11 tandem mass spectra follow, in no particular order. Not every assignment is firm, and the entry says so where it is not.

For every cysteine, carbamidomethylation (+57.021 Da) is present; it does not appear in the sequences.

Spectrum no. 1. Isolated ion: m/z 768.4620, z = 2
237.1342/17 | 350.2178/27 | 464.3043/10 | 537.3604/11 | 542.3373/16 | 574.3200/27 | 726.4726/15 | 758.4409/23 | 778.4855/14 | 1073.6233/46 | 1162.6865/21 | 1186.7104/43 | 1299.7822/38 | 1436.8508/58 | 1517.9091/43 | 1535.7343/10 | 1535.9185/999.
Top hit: VHILTK[hydroxyisobutyryl]LAAELNK
Probability correct: 0.90
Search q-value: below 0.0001 | From protein: Propionyl-CoA carboxylase alpha chain, mitochondrial (Pcca, Q91ZA3)
What each peak is: 237.13 = b2, 350.22 = b3, 574.32 = y5, 758.44 = y7, 778.49 = b6, 1073.62 = y9, 1162.69 = b10, 1186.71 = y10, 1299.78 = y11, 1436.85 = y12, 1535.92 = prec

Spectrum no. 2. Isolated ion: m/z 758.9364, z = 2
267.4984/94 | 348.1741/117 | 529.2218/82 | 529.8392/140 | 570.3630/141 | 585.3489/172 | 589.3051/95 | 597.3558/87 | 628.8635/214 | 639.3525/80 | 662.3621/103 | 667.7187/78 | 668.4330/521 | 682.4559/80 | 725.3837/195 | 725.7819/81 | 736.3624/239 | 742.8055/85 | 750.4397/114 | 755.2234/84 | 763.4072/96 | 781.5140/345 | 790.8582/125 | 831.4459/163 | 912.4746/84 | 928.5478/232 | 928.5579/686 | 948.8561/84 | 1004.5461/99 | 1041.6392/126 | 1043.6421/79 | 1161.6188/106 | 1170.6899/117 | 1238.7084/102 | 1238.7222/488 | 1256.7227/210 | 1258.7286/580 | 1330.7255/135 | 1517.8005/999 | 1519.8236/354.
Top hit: VLK[hydroxyisobutyryl]QLLM[Oxidation]LQSLE
Probability correct: 0.35
What each peak is: 348.17 = y3, 585.35 = b9^2, 628.86 = b10^2, 668.43 = b5, 736.36 = y6, 781.51 = b6, 928.56 = b7, 1041.64 = b8, 1238.72 = b10-H2O, 1256.72 = b10

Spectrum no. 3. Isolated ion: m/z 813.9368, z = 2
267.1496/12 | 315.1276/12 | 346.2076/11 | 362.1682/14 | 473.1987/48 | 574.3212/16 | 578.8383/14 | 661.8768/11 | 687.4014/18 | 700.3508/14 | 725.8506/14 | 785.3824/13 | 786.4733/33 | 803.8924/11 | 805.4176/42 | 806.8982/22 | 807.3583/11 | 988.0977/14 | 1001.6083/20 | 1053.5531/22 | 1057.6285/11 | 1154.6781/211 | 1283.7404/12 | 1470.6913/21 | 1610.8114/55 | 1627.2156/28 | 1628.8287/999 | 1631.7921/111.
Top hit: ASEGQPGK[hydroxyisobutyryl]VIEVQAK
Probability correct: 0.40
What each peak is: 315.13 = internal EGQ, 346.21 = y3, 473.20 = b5, 574.32 = y5, 661.88 = y12-NH3^2, 687.40 = y6, 786.47 = y7, 805.42 = prec-NH3^2, 1053.55 = b10, 1057.63 = y9, 1154.68 = y10

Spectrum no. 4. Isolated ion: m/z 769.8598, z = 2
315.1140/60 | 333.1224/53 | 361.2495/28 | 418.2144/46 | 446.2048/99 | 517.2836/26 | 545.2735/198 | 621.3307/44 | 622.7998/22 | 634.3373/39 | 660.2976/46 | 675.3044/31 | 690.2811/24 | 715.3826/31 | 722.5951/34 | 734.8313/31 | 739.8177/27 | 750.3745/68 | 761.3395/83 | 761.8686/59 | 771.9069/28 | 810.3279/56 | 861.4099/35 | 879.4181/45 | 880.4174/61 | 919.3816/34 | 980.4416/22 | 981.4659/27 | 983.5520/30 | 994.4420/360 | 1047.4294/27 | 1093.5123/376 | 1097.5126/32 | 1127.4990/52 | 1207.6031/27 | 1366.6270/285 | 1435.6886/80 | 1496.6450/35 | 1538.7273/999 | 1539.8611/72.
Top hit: ATCLVDEEEMK[hydroxyisobutyryl]K
Probability correct: 0.85
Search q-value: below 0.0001 | From protein: Inter-alpha-trypsin inhibitor heavy chain H1 (Itih1, Q61702)
What each peak is: 315.11 = b3-H2O, 333.12 = b3, 361.25 = y2, 418.21 = a4, 446.20 = b4, 517.28 = a5, 545.27 = b5, 621.33 = y4, 660.30 = b6, 675.30 = y10-NH3^2, 750.37 = y5, 761.34 = prec-NH3^2, 861.41 = y6-H2O, 879.42 = y6, 994.44 = y7, 1047.43 = b9, 1093.51 = y8, 1366.63 = y10

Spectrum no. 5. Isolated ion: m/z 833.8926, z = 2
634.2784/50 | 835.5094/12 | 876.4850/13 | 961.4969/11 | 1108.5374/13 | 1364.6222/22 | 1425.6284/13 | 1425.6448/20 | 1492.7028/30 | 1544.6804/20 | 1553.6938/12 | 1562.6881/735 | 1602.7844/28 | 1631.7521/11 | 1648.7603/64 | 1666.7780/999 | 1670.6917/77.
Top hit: LQGEMM[Oxidation]K[hydroxyisobutyryl]LSEENR
Probability correct: 0.35
What each peak is: 634.28 = y5, 961.50 = y7, 1108.54 = y8, 1425.63 = y11, 1553.69 = y12, 1666.78 = prec

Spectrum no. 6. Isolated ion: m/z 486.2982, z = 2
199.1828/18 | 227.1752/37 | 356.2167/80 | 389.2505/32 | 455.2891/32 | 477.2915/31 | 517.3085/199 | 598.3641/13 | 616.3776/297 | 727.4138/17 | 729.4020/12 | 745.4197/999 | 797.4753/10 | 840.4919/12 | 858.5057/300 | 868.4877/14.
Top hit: LLEVQK[hydroxyisobutyryl]R
Probability correct: 0.70
Alternatives: LIEVTGLAR 0.20
More than one peptide fits the precursor and some of the fragments.
What each peak is for the first candidate: 199.18 = a2, 227.18 = b2, 356.22 = b3, 389.25 = y2, 455.29 = b4, 477.29 = prec-H2O^2, 517.31 = y3, 598.36 = y4-H2O, 616.38 = y4, 727.41 = y5-H2O, 745.42 = y5, 797.48 = b6, 840.49 = y6-H2O, 858.51 = y6

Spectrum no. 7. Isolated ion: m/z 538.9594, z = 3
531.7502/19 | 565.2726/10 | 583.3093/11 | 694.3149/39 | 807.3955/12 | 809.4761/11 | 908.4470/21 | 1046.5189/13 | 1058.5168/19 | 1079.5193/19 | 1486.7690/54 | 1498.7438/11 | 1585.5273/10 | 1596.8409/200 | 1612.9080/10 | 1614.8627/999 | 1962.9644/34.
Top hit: K[hydroxyisobutyryl]NKIHTLEDFQR
Probability correct: 0.20
Alternatives: KNK[hydroxyisobutyryl]IHTLEDFQR 0.15
Same sequence; the site is what is uncertain.
What each peak is for the first candidate: 565.27 = y4, 583.31 = b9^2, 694.31 = y5, 807.40 = y6, 908.45 = y7, 1614.86 = prec

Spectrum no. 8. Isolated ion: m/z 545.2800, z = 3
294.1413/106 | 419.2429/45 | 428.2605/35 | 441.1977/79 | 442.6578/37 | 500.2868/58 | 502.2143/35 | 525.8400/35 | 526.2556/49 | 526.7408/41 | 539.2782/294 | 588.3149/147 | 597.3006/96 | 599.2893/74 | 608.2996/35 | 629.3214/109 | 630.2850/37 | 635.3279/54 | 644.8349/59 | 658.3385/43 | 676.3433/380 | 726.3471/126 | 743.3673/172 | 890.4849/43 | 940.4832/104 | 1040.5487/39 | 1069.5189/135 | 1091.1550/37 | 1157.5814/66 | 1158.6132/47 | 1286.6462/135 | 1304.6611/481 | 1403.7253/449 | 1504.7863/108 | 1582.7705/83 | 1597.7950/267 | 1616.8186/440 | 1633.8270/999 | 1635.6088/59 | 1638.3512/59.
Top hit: ETVEREK[hydroxyisobutyryl]EQMLR
Probability correct: 0.90
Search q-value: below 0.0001 | From protein: Ezrin (Ezr, P26040)
What each peak is: 419.24 = y3, 441.20 = b4-H2O, 500.29 = internal REK[hydroxyisobutyryl], 539.28 = prec-H2O^3, 588.31 = y8^2, 597.30 = b5-H2O, 599.29 = b9-H2O^2, 608.30 = b9^2, 629.32 = internal EREK[hydroxyisobutyryl], 658.34 = y5-H2O, 676.34 = y5, 726.35 = b6-H2O, 890.48 = y6, 940.48 = b7-H2O, 1069.52 = b8-H2O, 1158.61 = y8-NH3, 1286.65 = y9-H2O, 1304.66 = y9, 1403.73 = y10, 1504.79 = y11, 1633.83 = prec

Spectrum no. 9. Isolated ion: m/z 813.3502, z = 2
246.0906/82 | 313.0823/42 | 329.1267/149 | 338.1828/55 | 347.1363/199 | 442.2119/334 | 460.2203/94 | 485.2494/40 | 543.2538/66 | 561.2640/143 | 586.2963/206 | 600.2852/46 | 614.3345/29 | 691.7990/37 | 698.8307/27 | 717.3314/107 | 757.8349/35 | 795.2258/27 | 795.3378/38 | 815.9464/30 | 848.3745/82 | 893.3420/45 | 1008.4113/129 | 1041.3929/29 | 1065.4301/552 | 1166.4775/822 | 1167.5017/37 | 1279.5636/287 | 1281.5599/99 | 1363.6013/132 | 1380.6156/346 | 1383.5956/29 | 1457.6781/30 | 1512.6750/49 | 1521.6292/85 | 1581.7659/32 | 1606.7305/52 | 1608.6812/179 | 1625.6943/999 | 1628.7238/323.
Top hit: NMTITGCMMTFYR
Probability correct: 0.99
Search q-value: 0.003 | From protein: Sideroflexin-1 (Sfxn1, Q99JR1)
What each peak is: 246.09 = b2, 329.13 = b3-H2O, 338.18 = y2, 347.14 = b3, 442.21 = b4-H2O, 460.22 = b4, 485.25 = y3, 543.25 = b5-H2O, 561.26 = b5, 586.30 = y4, 600.29 = b6-H2O, 717.33 = y5, 848.37 = y6, 1008.41 = y7, 1065.43 = y8, 1166.48 = y9, 1279.56 = y10, 1363.60 = y11-NH3, 1380.62 = y11, 1625.69 = prec

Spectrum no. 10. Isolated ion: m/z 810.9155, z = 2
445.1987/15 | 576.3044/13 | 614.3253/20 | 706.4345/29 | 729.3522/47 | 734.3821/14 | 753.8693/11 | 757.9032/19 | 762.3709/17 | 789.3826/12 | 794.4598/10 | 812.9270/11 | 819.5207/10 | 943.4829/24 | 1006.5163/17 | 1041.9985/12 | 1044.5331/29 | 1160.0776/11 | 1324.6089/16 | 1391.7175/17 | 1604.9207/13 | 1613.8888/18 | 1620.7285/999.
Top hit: LDFSITK[hydroxyisobutyryl]DPAAEAR at M+1
Probability correct: 0.40
What each peak is: 576.30 = b5, 614.33 = y6, 729.35 = y7, 753.87 = y13^2, 943.48 = y8, 1006.52 = b8, 1044.53 = y9, 1391.72 = y12

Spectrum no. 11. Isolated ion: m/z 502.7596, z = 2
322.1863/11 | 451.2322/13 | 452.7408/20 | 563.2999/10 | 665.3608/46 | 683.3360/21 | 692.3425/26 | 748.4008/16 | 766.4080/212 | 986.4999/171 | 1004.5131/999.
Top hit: THTK[hydroxyisobutyryl]EFR
Probability correct: 0.90
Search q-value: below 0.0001 | From protein: Exosome complex component CSL4 (Exosc1, Q9DAA6)
What each peak is: 322.19 = y2, 451.23 = y3, 665.36 = y4, 683.34 = b5, 748.40 = y5-H2O, 766.41 = y5, 1004.51 = prec

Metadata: The sample was obtained from Mus musculus. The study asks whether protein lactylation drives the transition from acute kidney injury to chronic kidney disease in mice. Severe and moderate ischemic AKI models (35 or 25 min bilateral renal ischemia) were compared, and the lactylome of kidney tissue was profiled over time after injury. The sample was digested using trypsin. The instrument used was timsTOF Pro. Note that fragments of known charge are reported as if singly charged.